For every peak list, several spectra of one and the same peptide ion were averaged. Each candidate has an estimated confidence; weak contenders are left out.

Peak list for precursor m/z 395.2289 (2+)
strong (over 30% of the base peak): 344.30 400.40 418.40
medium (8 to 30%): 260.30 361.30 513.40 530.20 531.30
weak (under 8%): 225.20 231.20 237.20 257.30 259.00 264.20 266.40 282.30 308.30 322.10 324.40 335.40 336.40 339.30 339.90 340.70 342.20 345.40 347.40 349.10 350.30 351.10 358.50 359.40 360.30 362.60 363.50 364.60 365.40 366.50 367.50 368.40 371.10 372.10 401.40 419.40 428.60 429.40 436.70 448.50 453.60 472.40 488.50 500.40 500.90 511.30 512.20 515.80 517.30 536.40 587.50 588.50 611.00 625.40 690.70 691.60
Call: Q(-17.03)FLGTLK
Conf.: 0.98
Alternative assignments: n/a
Intensity explained: 51%
Backbone bonds with an ion: 4 of 6
Fragment assignments:
mz,ion
231.20,a2
260.30,y2
344.30,a3
361.30,y3
418.40,y4
419.40,y4 isotope
429.40,b4
513.40,y5-H2O or b5-NH3
530.20,b5
531.30,y5
625.40,b6-H2O

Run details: Organism: Schizosaccharomyces pombe. Acquired with CID fragmentation. The fragment scans are low resolution (about ±0.5 m/z).